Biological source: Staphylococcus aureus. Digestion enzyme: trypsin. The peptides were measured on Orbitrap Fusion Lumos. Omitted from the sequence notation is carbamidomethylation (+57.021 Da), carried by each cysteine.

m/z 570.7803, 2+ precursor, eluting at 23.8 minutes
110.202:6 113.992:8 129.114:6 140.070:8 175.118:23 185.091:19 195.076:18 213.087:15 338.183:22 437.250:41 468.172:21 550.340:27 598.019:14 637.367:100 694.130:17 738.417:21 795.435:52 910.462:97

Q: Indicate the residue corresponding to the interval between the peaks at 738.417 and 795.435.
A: The residue mass of glycine (G) is 57.021, which matches the gap of 57.018.

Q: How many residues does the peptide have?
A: The peptide has 10 residues.

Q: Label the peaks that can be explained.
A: {"175.118": "y1 +R", "338.183": "y2 +Y", "437.250": "y3 +V", "550.340": "y4 +I", "637.367": "y5 +S", "738.417": "y6 +T", "795.435": "y7 +G", "910.462": "y8 +D", "213.087": "b2-H2O", "129.114": "imm R"}

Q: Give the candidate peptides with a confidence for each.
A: ETDGTSIVYR, secure, 99%

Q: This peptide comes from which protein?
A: Ribosome hibernation promotion factor (hpf, Q99VM3), residues 167 to 176.

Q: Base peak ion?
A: m/z 637.367 is labelled y5, which refers to the last 5 residues (SIVYR), charge 1+.

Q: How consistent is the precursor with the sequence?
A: Compared with the calculated m/z (570.7802), the error amounts to +0.2 ppm.